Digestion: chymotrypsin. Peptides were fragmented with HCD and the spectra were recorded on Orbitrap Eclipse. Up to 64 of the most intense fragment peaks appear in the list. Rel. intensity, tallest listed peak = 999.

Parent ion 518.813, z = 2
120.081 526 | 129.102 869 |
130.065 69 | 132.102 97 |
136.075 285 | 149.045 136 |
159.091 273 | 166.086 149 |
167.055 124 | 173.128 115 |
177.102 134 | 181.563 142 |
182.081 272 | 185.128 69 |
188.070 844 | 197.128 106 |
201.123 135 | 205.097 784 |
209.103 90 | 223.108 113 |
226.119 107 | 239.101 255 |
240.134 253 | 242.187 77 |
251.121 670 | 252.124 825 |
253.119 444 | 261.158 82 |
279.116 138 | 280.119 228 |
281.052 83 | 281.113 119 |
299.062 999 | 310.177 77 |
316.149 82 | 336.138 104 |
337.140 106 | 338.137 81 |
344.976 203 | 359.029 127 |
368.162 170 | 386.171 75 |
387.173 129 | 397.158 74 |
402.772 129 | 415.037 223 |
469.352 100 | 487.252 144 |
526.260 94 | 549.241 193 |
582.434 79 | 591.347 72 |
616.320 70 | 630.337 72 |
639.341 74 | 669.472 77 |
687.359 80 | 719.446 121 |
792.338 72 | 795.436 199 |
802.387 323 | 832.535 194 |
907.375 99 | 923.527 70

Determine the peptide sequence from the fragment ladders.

For precursor m/z 518.813 and charge 2+: neutral mass 1035.611 Da.

y ladder as read from the C-terminus, with water plus a proton (19.018) as the base:
y1 205.097: +186.079 = W
y2 368.162: +163.065 = Y
y(n) 795.436: +427.274 = a gap (residues unknown)
y(n) 923.527: +128.091 = K
MH+ exceeds the last y ion by 113.09, corresponding to L/I

b series | from N-terminus | start H+ (1.007):
b2 242.187: +241.180 = tentatively K + L/I, order unknown
b4 469.352: +227.165 = tentatively K + V, order unknown
b5 582.434: +113.082 = L/I
b6 669.472: +87.038 = S
b7 832.535: +163.063 = Y
Gap between the last b ion and the whole peptide (MH+, less water): 186.07 = W

Together the steps give LK[227.165]LSYW, with each open stretch written as its mass. Read L as L or I.

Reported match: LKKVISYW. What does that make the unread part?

KV accounts for the 227.165 gap (calc. 227.163).
Peptide mass: 1035.612 Da (calculated).

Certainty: 99%
Annotation: {"136.075": "Y immonium", "159.091": "W immonium", "205.097": "y_1", "242.187": "b_2", "368.162": "y_2", "469.352": "b_4", "582.434": "b_5", "669.472": "b_6", "795.436": "y_6", "832.535": "b_7", "923.527": "y_7"}